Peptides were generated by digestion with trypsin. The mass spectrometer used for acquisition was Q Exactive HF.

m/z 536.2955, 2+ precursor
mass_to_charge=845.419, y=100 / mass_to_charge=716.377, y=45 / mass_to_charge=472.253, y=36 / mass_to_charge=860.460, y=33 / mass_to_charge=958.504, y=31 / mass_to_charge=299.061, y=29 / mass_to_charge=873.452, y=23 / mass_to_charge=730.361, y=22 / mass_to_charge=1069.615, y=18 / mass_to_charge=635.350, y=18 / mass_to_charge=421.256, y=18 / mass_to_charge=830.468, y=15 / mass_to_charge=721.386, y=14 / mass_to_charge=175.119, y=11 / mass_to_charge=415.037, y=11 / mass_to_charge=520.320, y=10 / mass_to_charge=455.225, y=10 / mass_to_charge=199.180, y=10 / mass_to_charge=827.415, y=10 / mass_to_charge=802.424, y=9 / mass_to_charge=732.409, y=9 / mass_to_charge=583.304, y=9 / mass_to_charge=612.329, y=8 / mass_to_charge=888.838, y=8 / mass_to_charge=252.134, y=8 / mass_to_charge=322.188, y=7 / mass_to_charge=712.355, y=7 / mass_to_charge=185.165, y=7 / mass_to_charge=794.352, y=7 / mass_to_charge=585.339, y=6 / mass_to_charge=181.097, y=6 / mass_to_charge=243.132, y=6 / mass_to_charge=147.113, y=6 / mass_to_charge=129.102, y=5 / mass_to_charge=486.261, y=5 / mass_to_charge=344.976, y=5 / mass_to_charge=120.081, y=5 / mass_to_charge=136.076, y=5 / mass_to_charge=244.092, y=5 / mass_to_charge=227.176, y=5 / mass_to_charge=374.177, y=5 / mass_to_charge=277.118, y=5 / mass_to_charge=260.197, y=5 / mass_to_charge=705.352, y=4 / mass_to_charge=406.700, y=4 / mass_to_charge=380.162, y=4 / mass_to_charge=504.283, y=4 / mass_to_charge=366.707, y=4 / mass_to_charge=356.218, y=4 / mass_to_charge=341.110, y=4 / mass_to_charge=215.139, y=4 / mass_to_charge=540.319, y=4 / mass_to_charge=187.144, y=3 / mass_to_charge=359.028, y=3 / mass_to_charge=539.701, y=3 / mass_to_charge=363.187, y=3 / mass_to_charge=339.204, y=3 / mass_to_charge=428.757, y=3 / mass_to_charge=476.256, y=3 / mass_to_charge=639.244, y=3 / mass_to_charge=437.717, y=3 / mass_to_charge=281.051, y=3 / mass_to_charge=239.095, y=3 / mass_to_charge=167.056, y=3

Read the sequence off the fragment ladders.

Charge 2+ and m/z 536.2955 put the neutral mass of the precursor at 1070.576 Da.

With water plus a proton (19.018) as the starting point, the y ladder from the C-terminus reads:
y1 175.119: +156.101 = R
y? 472.253: +297.134 = a gap, not read here
y? 585.339: +113.086 = L/I
y? 716.377: +131.038 = M
y? 845.419: +129.042 = E
y? 958.504: +113.085 = L/I
From the end of the y ladder to the whole peptide (MH+): 113.08 = L/I

Reading the b ions from the N-terminus, with a proton (1.007) as the start:
b2 227.176: +226.169 = a mass that would fit L/I + L/I
b3 356.218: +129.042 = E

These steps get as far as LLEML[297.134]R, leaving the gaps open. L is written for L/I.

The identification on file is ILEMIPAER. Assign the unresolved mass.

Gap 297.134 -> PAE (297.132)
Its calculated mass is 1070.579 Da, and the precursor gives 1070.576.

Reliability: 0.99
Matched peaks:
* 175.119 = y1
* 199.180 = a2
* 227.176 = b2
* 356.218 = b3
* 374.177 = internal LEM
* 455.225 = y4-NH3
* 472.253 = y4
* 585.339 = y5
* 716.377 = y6
* 827.415 = y7-H2O
* 845.419 = y7
* 958.504 = y8